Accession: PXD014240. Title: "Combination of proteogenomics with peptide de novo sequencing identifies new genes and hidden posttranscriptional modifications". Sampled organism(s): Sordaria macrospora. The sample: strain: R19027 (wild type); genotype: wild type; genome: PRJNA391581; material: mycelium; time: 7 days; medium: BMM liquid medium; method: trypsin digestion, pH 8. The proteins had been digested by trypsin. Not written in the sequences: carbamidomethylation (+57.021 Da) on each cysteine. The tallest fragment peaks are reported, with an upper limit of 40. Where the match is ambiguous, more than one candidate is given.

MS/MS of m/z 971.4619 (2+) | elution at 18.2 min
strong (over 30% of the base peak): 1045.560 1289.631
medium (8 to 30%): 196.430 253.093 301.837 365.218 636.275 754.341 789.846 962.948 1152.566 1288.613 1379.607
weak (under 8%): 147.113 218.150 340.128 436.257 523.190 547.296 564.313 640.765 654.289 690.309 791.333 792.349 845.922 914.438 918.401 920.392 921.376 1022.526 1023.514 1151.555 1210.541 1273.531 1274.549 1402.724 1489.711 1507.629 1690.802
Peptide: DHSNSIHESSQGVQAFAK
Confidence: 90%
Elemental formula: C81H124N26O30 | Theoretical neutral mass: 1940.8977 Da | Mass error: +6.0 ppm | Intensity explained: 32% | Cleavages seen: 10 of 17 | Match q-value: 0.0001 | Protein match: Uncharacterized protein (SMACR_00110, A0A8S8ZVM6) | Protein positions: 110-127 | Taxon: Sordaria macrospora | Neutral mass: 1940.909 Da
Peaks accounted for: 147.113 -> y1 +K, 218.150 -> y2 +A, 365.218 -> y3 +F, 436.257 -> y4 +A, 564.313 -> y5 +Q, 1022.526 -> y10, 1151.555 -> y11 +E, 1288.613 -> y12 +H, 253.093 -> b2 +DH, 340.128 -> b3 +S, 654.289 -> b6 +NSI, 791.333 -> b7 +H, 920.392 -> b8 +E, 547.296 -> y5-NH3, 523.190 -> b5-H2O, 636.275 -> b6-H2O, 962.948 -> prec-NH3++